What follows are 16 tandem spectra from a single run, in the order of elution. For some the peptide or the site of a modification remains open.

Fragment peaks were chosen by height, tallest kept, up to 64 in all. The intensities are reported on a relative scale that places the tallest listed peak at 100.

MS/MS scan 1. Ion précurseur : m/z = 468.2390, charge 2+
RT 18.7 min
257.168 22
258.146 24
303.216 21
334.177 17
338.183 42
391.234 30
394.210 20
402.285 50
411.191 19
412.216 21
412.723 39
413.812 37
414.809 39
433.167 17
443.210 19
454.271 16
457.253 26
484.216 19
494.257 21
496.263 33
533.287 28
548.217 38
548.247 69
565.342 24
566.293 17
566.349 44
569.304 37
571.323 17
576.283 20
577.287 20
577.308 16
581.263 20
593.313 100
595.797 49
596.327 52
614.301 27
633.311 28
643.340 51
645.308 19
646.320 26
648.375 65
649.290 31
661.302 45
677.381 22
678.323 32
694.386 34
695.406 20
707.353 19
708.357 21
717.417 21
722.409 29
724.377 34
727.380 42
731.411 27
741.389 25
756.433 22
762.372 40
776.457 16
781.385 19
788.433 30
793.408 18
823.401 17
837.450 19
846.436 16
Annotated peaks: 648.375 = y5; 731.411 = y6 +T(-18.01); 788.433 = y7 +G; 548.217 = b5; 661.302 = b6 +L; 258.146 = y2-NH3; 633.311 = a6
Best match: M(+15.99)GT(-18.01)PYLQK
Assignment confidence: toss-up

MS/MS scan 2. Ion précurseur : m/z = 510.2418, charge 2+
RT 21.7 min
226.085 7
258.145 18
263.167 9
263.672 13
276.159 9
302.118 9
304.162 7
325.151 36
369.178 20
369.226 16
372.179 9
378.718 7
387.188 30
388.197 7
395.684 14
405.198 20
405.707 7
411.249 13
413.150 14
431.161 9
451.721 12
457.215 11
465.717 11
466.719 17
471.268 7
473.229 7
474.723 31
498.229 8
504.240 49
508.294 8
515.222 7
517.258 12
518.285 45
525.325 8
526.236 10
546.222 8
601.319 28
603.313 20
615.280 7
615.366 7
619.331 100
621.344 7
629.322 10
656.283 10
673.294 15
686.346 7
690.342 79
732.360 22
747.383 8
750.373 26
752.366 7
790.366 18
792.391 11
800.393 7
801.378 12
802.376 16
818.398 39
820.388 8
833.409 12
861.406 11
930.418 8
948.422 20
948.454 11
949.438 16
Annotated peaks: 276.159 = y2 +EK; 405.198 = y3 +E; 518.285 = y4 +L; 619.331 = y5 +T; 750.373 = y6 +M; 833.409 = y7 +T(-18.01); 474.723 = y8^2+ +D; 615.280 = b6; 258.145 = y2-H2O; 387.188 = y3-H2O; 601.319 = y5-H2O; 732.360 = y6-H2O; 930.418 = y8-H2O; 465.717 = y8-H2O^2+; 372.179 = int. LEE; 431.161 = int. DT(-18.01)MT; 473.229 = int. TLEE
Best match: ADT(-18.01)MTLEEK
Assignment confidence: likely
Other contenders: AD(-18.01)TMTLEEK (long shot)

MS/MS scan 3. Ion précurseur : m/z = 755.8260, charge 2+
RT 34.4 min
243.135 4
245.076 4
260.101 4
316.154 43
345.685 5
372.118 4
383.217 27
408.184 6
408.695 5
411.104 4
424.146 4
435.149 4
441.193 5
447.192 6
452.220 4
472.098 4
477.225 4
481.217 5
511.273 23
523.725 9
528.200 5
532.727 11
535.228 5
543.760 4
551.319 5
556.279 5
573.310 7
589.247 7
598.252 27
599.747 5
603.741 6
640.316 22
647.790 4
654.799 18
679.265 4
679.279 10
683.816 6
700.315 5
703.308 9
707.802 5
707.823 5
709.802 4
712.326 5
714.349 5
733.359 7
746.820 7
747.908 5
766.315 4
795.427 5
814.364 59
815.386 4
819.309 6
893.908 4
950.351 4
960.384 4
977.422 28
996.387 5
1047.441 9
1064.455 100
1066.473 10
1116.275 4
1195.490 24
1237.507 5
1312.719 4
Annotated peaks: 383.217 = y3 +HAR; 511.273 = y4 +Q; 640.316 = y5 +E; 814.364 = y6 +C(+71.04); 977.422 = y7 +Y; 1064.455 = y8 +S; 532.727 = y8^2+; 1195.490 = y9 +M; 598.252 = y9^2+; 654.799 = y10^2+ +L; 316.154 = b3 +SDL; 447.192 = b4 +M; 960.384 = y7-NH3; 1047.441 = y8-NH3; 523.725 = y8-H2O^2+; 589.247 = y9-H2O^2+; 703.308 = y11-H2O^2+; 679.279 = b6-H2O; 746.820 = precursor-H2O^2+
Best match: SDLMSYC(+71.04)EQHAR
Assignment confidence: near certain
Modifications: propionamide on C7; Mass error: +2.2 ppm; Backbone bonds with an ion: 8 of 11; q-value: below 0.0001; Peptide ends: one end was not made by the enzyme; Stretches of unproven order: S1-D2, H10-R12

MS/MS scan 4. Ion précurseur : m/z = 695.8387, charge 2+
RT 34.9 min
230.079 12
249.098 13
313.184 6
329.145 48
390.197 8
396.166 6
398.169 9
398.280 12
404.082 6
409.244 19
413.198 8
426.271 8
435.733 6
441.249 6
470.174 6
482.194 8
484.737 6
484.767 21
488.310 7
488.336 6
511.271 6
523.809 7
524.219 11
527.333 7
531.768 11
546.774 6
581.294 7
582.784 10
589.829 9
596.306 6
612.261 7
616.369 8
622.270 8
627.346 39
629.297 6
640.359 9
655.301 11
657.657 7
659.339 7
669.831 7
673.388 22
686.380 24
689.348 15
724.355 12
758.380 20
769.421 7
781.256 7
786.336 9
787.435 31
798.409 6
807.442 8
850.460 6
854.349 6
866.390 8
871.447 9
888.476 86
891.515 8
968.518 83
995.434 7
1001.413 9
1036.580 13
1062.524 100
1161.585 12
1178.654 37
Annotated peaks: 488.310 = y4; 616.369 = y5 +Q; 673.388 = y6 +G; 787.435 = y7 +N; 888.476 = y8 +T; 1062.524 = y9 +C(+71.04); 531.768 = y9^2+; 1161.585 = y10 +V; 581.294 = y10^2+; 230.079 = b2 +ND; 329.145 = b3 +V; 769.421 = y7-H2O; 871.447 = y8-NH3; 435.733 = y8-H2O^2+
Best match: NDVC(+71.04)TNGQDLIK
Assignment confidence: near certain
Modifications: propionamide on C4; Mass error: +5.0 ppm; Backbone bonds with an ion: 7 of 11; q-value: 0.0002; Peptide ends: one end was not made by the enzyme; Stretches of unproven order: N1-D2, D9-K12

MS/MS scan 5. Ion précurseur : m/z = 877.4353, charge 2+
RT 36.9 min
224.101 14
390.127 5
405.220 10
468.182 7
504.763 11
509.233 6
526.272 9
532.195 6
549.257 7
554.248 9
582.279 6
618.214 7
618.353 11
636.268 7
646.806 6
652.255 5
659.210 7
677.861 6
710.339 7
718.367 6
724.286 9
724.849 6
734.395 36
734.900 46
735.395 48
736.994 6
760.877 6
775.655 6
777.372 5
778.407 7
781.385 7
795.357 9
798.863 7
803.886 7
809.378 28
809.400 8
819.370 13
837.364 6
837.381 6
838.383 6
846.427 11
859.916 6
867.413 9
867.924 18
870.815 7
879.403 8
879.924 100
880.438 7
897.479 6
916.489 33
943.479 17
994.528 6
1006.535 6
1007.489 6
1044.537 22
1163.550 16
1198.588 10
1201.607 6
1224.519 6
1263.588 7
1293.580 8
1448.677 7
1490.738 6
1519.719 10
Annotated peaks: 618.353 = y6; 916.489 = y9 +PSN; 1044.537 = y10 +Q; 837.381 = b9; 1293.580 = b14; 819.370 = b9-H2O; 809.378 = a9; 867.924 = precursor-H2O^2+; 838.383 = b9 13C
Best match: GGSSSYGLQPSNSAVVSR selected as M+1
Assignment confidence: toss-up

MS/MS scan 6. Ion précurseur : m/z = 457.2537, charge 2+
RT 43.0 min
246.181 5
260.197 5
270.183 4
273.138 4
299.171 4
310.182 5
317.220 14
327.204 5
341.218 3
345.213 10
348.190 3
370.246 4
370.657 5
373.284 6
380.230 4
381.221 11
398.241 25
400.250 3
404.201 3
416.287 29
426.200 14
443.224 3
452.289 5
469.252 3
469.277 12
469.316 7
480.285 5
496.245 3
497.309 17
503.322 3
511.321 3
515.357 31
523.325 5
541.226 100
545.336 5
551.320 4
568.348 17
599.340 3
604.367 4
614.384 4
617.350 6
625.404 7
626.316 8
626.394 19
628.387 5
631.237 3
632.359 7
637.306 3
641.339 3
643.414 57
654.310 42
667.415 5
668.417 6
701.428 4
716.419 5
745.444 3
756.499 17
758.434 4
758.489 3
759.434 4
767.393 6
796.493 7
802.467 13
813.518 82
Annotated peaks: 260.197 = y2 +LK; 373.284 = y3 +I; 617.350 = y5 +ED; 716.419 = y6 +V; 426.200 = b4; 541.226 = b5 +D; 654.310 = b6 +I; 767.393 = b7 +L; 599.340 = y5-H2O; 626.316 = a6
Best match: QS(-18.01)VEDILK
Assignment confidence: very likely
Modifications: dehydration on S2; Mass error: +1.3 ppm; Backbone bonds with an ion: 6 of 7; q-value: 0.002; Stretches of unproven order: Q1-S2

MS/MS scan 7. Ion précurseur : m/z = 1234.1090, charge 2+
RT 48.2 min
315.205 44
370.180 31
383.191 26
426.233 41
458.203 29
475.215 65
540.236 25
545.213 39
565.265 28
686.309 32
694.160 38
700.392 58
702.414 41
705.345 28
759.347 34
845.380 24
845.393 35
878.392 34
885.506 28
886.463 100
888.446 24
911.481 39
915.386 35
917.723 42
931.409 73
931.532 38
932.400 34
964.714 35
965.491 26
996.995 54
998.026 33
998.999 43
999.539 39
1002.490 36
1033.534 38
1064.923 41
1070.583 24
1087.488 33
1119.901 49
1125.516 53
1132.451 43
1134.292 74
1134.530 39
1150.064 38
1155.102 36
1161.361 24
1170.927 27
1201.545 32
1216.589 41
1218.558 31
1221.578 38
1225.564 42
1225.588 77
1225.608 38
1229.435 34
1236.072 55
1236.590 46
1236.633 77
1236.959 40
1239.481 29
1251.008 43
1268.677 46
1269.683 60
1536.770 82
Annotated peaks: 315.205 = y3 +APK; 700.392 = y7; 886.463 = y9 +AN(+0.98); 999.539 = y10 +L; 1070.583 = y11 +A; 1268.677 = y13 +PT; 996.995 = y21^2+; 475.215 = b5; 686.309 = b7 +PN; 931.409 = b10 +ASS; 426.233 = y4-NH3; 1225.588 = precursor-NH3^2+; 1269.683 = y13 13C
Best match: GTSQTPNASSPGNPTALAN(+0.98)GTVQAPK
Assignment confidence: very likely
Modifications: deamidation on N19; Mass error: +1.9 ppm; Backbone bonds with an ion: 9 of 25; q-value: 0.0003; Stretches of unproven order: G1-T5, P6-N7, A8-S10, P11-N13, P14-T15, A18-N19, G20-Q23, A24-K26

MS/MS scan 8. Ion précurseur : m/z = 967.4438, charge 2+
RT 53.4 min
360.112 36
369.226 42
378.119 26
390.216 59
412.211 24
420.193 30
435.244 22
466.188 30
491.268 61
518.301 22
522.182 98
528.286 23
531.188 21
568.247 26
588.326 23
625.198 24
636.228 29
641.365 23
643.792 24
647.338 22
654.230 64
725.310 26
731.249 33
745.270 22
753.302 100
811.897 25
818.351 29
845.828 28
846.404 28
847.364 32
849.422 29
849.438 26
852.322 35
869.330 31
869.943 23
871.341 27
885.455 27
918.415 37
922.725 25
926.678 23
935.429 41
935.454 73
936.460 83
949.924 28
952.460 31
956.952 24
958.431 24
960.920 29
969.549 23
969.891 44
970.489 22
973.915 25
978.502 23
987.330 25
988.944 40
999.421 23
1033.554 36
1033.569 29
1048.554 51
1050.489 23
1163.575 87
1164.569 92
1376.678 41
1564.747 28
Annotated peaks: 390.216 = y3 +GWK; 491.268 = y4 +T; 647.338 = y6 +GV; 935.454 = y10; 1048.554 = y11 +I; 1163.575 = y12 +D; 1376.678 = y14 +NV; 999.421 = b9; 918.415 = y10-NH3; 654.230 = b6-H2O; 753.302 = b7-H2O; 869.330 = b8-NH3; 958.431 = precursor-H2O^2+; 936.460 = y10 13C; 1164.569 = y12 13C
Best match: EPN(+0.98)SENVDISSGGGVTGWK
Assignment confidence: likely

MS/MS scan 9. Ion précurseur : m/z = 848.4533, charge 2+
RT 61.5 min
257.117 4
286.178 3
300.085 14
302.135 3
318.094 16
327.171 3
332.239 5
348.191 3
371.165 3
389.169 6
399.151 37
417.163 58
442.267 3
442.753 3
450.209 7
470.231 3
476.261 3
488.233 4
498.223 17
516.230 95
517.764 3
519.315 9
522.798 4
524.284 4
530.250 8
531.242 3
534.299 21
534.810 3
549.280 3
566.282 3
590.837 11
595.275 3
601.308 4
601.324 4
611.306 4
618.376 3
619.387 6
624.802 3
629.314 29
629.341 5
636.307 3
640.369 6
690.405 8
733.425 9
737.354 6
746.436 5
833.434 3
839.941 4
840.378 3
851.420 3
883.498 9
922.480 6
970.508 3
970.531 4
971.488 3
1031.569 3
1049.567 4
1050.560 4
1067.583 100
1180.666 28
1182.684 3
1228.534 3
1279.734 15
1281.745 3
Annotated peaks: 519.315 = y5; 618.376 = y6 +V; 746.436 = y7 +Q; 883.498 = y8 +H; 970.531 = y9 +S; 1067.583 = y10 +P; 534.299 = y10^2+; 1180.666 = y11 +I; 590.837 = y11^2+; 1279.734 = y12 +V; 640.369 = y12^2+; 733.425 = y14^2+ +SV; 318.094 = b3 +DDS; 417.163 = b4 +V; 516.230 = b5 +V; 629.314 = b6 +I; 1049.567 = y10-H2O; 1050.560 = y10-NH3; 300.085 = b3-H2O; 399.151 = b4-H2O; 498.223 = b5-H2O; 611.306 = b6-H2O; 531.242 = b10-NH3^2+; 389.169 = a4; 488.233 = a5; 839.941 = precursor-NH3^2+; 286.178 = int. SVV; 302.135 = int. DSV; 450.209 = int. PSHQ; 549.280 = int. PSHQV; 636.307 = int. PSHQVS
Best match: DDSVVIPSHQVSTLAK
Assignment confidence: near certain
Modifications: none; Mass error: +4.8 ppm; Backbone bonds with an ion: 10 of 15; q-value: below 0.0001; Peptide ends: one end was not made by the enzyme; Stretches of unproven order: S12-K16

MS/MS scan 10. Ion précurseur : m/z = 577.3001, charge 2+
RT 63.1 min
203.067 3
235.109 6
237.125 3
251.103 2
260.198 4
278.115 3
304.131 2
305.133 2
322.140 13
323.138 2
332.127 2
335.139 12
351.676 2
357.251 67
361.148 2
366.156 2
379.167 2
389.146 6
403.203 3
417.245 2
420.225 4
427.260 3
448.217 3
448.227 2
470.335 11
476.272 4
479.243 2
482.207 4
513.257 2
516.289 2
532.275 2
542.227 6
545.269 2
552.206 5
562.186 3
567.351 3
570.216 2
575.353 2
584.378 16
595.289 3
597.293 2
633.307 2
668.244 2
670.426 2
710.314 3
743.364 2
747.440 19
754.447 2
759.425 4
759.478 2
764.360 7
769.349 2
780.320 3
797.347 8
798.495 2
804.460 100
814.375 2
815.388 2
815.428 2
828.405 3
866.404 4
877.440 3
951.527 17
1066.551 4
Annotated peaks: 260.198 = y2 +LK; 357.251 = y3 +P; 470.335 = y4 +I; 584.378 = y5 +N; 747.440 = y6 +Y; 804.460 = y7 +G; 951.527 = y8 +F; 476.272 = y8^2+; 1066.551 = y9 +N(+0.98); 203.067 = b2 +SN(+0.98); 570.216 = b5 +FGY; 797.347 = b7 +NI; 567.351 = y5-NH3; 332.127 = b3-H2O; 389.146 = b4-H2O; 552.206 = b5-H2O; 780.320 = b7-NH3; 322.140 = a3; 542.227 = a5; 769.349 = a7; 278.115 = int. YN; 448.217 = int. GYNI; 482.207 = int. FGYN
Best match: SN(+0.98)FGYNIPLK
Assignment confidence: near certain
Modifications: deamidation on N2; Mass error: +3.6 ppm; Backbone bonds with an ion: 8 of 9; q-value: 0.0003; Stretches of unproven order: L9-K10

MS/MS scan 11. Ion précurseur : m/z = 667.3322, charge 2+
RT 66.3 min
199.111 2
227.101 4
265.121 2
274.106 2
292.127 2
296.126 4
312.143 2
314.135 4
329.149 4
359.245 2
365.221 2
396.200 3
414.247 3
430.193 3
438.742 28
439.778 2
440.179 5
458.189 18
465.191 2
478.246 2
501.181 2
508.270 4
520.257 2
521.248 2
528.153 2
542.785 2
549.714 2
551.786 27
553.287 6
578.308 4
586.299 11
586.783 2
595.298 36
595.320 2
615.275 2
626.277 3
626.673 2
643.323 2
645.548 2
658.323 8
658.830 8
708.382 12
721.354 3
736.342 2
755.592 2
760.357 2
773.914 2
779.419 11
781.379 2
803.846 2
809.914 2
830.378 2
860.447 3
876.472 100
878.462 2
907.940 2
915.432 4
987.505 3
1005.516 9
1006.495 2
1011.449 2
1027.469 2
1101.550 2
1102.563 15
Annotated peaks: 508.270 = y3 +WFR; 595.298 = y4 +S; 708.382 = y5 +I; 779.419 = y6 +A; 876.472 = y7 +P; 438.742 = y7^2+; 1005.516 = y8 +E; 1102.563 = y9 +P; 551.786 = y9^2+; 329.149 = b4; 458.189 = b5 +E; 626.277 = b7 +PA; 987.505 = y8-H2O; 542.785 = y9-H2O^2+; 586.299 = y10-H2O^2+; 586.783 = y10-NH3^2+; 440.179 = b5-H2O; 721.354 = b8-H2O; 430.193 = a5; 658.323 = precursor-H2O^2+; 227.101 = int. PE; 296.126 = int. SPE-H2O; 314.135 = int. SPE; 658.830 = precursor-H2O^2+ 13C
Best match: SGSPEPAISWFR
Assignment confidence: near certain
Modifications: none; Mass error: +2.7 ppm; Backbone bonds with an ion: 7 of 11; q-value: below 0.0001; Peptide ends: one end was not made by the enzyme; Stretches of unproven order: S1-S3, W10-R12

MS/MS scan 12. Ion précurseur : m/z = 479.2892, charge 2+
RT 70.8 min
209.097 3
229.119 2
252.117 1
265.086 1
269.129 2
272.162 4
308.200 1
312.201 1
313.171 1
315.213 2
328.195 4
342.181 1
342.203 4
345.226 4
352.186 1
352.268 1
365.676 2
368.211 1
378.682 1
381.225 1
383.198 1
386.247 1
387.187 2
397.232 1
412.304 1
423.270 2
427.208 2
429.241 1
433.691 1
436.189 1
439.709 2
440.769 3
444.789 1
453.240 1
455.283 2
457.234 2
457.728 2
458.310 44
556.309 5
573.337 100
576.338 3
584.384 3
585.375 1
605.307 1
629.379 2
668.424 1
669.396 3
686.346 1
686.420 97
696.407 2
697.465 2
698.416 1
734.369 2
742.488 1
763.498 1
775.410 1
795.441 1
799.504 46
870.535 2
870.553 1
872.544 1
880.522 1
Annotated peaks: 345.226 = y3 +LGR; 458.310 = y4 +L; 573.337 = y5 +D; 686.420 = y6 +I; 799.504 = y7 +L; 870.535 = y8 +A; 272.162 = b3 +SAL; 328.195 = y3-NH3; 556.309 = y5-NH3; 669.396 = y6-NH3; 229.119 = int. ID; 342.203 = int. LID
Best match: SALIDLLGR
Assignment confidence: near certain
Modifications: none; Mass error: -1.7 ppm; Backbone bonds with an ion: 6 of 8; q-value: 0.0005; Peptide ends: one end was not made by the enzyme; Stretches of unproven order: L7-R9

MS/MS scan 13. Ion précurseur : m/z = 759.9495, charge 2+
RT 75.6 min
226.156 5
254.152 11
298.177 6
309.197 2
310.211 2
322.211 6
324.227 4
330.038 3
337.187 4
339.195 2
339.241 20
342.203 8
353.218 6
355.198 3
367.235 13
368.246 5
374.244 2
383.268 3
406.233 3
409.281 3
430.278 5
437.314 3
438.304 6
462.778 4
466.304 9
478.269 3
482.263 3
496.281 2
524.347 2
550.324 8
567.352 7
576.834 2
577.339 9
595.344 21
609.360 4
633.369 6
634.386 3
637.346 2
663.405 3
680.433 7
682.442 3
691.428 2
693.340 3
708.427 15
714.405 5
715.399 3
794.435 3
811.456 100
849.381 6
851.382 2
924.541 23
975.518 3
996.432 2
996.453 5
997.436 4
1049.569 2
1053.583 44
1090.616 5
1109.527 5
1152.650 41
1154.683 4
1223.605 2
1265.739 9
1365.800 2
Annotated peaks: 430.278 = y4; 577.339 = y5 +F; 714.405 = y6 +H; 811.456 = y7 +P; 406.233 = y7^2+; 924.541 = y8 +I; 462.778 = y8^2+; 1053.583 = y9 +E; 1152.650 = y10 +V; 576.834 = y10^2+; 1265.739 = y11 +I; 633.369 = y11^2+; 254.152 = b3 +GPV; 367.235 = b4 +I; 466.304 = b5 +V; 595.344 = b6 +E; 708.427 = b7 +I; 794.435 = y7-NH3; 226.156 = a3; 339.241 = a4; 567.352 = a6; 680.433 = a7; 310.211 = int. PVI; 342.203 = int. IVE; 409.281 = int. PVIV; 637.346 = int. PHFAAL
Best match: GPVIVEIPHFAALR
Assignment confidence: near certain
Modifications: none; Mass error: +8.3 ppm; Backbone bonds with an ion: 8 of 13; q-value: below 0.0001; Peptide ends: one end was not made by the enzyme; Stretches of unproven order: G1-V3, A11-R14

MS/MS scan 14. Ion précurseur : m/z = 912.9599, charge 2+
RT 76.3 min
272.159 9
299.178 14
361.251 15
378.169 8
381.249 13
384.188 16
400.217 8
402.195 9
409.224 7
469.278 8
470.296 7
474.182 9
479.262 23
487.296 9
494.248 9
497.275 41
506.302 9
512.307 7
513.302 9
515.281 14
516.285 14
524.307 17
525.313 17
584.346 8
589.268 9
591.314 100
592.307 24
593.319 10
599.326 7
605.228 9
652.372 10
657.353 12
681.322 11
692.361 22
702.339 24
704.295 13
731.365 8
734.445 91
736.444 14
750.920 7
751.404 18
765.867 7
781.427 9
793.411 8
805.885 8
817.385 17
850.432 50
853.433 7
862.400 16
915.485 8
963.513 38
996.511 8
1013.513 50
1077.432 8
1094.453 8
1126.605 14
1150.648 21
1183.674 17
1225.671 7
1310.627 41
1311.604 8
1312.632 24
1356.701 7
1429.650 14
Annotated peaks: 591.314 = y5; 692.361 = y6 +T; 793.411 = y7 +T; 850.432 = y8 +G; 963.513 = y9 +L; 1310.627 = y12 +PC(+47.98)V; 402.195 = b5; 515.281 = b6 +L; 862.400 = b9 +PC(+47.98)V; 384.188 = b5-H2O; 497.275 = b6-H2O; 272.159 = int. LGT
Best match: GATATLPC(+47.98)VLGTTPPSYK
Assignment confidence: toss-up

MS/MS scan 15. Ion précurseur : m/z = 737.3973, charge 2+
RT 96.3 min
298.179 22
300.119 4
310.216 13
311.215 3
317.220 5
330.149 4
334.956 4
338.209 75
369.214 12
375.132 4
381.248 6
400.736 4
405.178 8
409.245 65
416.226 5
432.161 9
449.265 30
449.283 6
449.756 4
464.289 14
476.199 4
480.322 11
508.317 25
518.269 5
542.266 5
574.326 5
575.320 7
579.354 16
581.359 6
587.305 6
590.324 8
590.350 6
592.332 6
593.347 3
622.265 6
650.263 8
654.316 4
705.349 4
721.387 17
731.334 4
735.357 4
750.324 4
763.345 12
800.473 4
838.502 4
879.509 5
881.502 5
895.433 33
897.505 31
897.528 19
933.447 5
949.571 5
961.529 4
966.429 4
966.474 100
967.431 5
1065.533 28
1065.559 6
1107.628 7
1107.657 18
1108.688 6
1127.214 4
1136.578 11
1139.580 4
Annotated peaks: 317.220 = y3 +LGK; 464.289 = y4 +F; 721.387 = y6 +EQ; 895.433 = y7 +C(+71.04); 966.474 = y8 +A; 1065.533 = y9 +V; 1136.578 = y10 +A; 338.209 = b3 +(-18.01)-ELL; 409.245 = b4 +A; 508.317 = b5 +V; 579.354 = b6 +A; 575.320 = y5-NH3; 310.216 = a3; 381.248 = a4; 480.322 = a5; 375.132 = int. AC(+71.04)E; 405.178 = int. EQF
Best match: (-18.01)-ELLAVAC(+71.04)EQFLGK
Assignment confidence: likely

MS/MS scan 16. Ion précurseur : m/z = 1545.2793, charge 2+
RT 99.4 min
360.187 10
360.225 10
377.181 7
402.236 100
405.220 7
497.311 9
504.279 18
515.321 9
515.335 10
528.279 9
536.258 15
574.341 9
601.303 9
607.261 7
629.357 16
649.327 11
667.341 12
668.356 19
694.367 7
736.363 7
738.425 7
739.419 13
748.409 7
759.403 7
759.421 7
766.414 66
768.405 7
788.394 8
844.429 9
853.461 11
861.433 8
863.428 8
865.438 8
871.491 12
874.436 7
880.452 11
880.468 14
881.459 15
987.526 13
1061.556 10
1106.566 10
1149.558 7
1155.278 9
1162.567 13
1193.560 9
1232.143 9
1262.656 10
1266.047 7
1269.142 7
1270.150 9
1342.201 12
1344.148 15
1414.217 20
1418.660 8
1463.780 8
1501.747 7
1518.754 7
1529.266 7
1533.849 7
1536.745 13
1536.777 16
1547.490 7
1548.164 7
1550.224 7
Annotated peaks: 402.236 = y4; 515.321 = y5 +L; 629.357 = y6 +N; 871.491 = y8 +LE; 1149.558 = y10 +YD; 1262.656 = y11 +L; 1162.567 = y21^2+; 1342.201 = y24^2+ +FLV; 1414.217 = y26^2+ +GS; 667.341 = b6; 766.414 = b7 +V; 880.452 = b8 +N; 1106.566 = b10 +PE; 1193.560 = b11 +S; 497.311 = y5-H2O; 853.461 = y8-H2O; 536.258 = b5-H2O; 649.327 = b6-H2O; 748.409 = b7-H2O; 863.428 = b8-NH3; 1536.745 = precursor-NH3^2+; 360.225 = int. FLV
Best match: VYGSFLVNPESGYN(+0.98)VSLLYDLENLPASK
Assignment confidence: toss-up
Other contenders: VYGSFLVNPESGYNVSLLYDLENLPASK selected as M+1 (long shot)

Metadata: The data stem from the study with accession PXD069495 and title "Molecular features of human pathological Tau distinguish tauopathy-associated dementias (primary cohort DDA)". The sample comes from Homo sapiens. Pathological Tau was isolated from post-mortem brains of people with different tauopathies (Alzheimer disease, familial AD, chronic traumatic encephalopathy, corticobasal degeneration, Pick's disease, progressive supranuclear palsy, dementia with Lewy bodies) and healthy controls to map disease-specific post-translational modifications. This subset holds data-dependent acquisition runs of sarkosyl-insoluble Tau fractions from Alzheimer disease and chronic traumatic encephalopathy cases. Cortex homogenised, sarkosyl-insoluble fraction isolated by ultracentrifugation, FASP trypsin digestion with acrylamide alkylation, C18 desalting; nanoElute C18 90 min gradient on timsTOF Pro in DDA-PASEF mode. Sample conditions: material: cerebral cortex; clinical group: chronic traumatic encephalopathy; extract: sarkosyl-insoluble fraction. The enzyme used for digestion was trypsin. The mass spectrometer was timsTOF Pro.